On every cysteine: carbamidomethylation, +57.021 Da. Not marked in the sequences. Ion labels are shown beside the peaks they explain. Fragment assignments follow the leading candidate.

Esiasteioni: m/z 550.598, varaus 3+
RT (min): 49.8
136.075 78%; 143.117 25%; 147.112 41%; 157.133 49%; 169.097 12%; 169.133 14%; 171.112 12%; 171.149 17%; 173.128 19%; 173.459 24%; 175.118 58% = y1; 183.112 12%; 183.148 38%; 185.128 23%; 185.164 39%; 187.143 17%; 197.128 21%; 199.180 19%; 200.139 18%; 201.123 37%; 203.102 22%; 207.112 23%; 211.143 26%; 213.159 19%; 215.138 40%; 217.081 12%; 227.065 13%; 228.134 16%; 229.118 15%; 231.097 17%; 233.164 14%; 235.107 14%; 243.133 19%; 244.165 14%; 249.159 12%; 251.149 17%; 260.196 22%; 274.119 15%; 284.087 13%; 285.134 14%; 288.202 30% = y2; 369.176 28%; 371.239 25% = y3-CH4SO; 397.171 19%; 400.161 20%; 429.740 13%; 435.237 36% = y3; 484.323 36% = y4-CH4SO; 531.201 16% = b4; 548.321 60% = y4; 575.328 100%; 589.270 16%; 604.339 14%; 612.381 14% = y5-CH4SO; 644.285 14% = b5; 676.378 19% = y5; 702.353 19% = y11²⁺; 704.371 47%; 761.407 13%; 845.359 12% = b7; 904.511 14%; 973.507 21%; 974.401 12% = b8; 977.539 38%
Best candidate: MDFHLSNEQLM(ox)LR (confidence 99%)
Mods: oxidation on M11; Intensity explained: 22%; Bonds covered: 9 of 12; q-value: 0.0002; Observed mass: 1648.772 Da

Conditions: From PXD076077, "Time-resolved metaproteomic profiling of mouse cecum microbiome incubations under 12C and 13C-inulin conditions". Digestion: trypsin. Instrument used: Orbitrap Fusion. Fragmentation used: HCD.